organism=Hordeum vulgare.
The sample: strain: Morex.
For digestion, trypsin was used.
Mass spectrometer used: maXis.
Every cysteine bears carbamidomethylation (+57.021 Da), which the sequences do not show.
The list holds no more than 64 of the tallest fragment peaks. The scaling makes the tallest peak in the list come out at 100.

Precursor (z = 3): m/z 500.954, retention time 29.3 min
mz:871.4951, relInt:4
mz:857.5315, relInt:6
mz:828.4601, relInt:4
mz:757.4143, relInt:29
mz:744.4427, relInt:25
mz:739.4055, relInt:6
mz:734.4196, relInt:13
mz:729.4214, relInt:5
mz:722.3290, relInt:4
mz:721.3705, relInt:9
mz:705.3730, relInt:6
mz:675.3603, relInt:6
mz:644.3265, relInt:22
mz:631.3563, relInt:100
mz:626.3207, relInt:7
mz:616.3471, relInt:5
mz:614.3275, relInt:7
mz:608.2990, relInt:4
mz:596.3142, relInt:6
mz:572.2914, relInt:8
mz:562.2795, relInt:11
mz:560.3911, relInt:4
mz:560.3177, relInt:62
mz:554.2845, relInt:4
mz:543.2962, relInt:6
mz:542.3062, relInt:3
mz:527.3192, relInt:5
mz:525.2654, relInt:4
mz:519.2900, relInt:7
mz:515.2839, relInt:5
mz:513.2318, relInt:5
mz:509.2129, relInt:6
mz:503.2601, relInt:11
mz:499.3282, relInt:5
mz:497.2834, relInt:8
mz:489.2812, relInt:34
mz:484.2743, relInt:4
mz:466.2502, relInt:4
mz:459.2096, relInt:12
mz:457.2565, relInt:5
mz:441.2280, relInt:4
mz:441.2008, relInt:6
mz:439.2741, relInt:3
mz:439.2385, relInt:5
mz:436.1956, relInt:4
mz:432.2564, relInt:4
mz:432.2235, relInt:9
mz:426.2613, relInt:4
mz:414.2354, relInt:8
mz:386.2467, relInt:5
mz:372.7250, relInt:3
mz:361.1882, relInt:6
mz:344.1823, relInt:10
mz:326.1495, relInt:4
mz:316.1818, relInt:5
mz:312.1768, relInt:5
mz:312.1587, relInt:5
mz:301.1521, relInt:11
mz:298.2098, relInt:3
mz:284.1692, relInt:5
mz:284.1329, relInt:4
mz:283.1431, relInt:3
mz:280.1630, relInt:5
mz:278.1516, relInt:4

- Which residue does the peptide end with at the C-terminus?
  It is lysine (K).

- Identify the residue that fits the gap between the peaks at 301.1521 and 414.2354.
  Taking the difference yields 113.0833, in agreement with leucine or isoleucine (L/I), residue mass 113.0841.

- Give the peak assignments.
  432.2564 y3
489.2812 y4
560.3177 y5
631.3563 y6
316.1818 y6^2
744.4427 y7
372.7250 y7^2
857.5315 y8
301.1521 b3
414.2354 b4
515.2839 b5
644.3265 b6
757.4143 b7
542.3062 y5-H2O
543.2962 y5-NH3
614.3275 y6-NH3
283.1431 b3-H2O
626.3207 b6-H2O
739.4055 b7-H2O
729.4214 a7
344.1823 int ITE
459.2096 int DITE

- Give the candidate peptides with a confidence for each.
  1. GKDITELLAAGREK [0.99]

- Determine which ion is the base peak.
  m/z 631.3563 is due to y6, that is, the last 6 residues (AAGREK), charge 1+.

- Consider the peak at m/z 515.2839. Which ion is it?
  The peak at m/z 515.2839 is the ion b5, which here means the first 5 residues (GKDIT), charge 1+.